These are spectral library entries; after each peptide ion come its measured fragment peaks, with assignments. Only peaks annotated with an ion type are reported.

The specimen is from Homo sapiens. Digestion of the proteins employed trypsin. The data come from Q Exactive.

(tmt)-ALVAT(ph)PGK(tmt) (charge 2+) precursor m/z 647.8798
mz:230.170 ab:100 cleaved tag
mz:273.212 ab:28 a1
mz:301.207 ab:75 b1
mz:376.275 ab:24 y1
mz:386.295 ab:20 a2
mz:414.290 ab:84 b2
mz:433.297 ab:11 y2
mz:485.363 ab:13 a3
mz:513.359 ab:56 b3
mz:530.349 ab:95 y3
mz:584.395 ab:27 b4
mz:598.891 ab:39 p-H3PO4++
mz:613.385 ab:19 y4-H3PO4
mz:667.432 ab:43 b5-H3PO4
mz:684.423 ab:31 y5-H3PO4
mz:783.491 ab:7 y6-H3PO4
mz:896.572 ab:7 y7-H3PO4
How sure: almost certain, 99%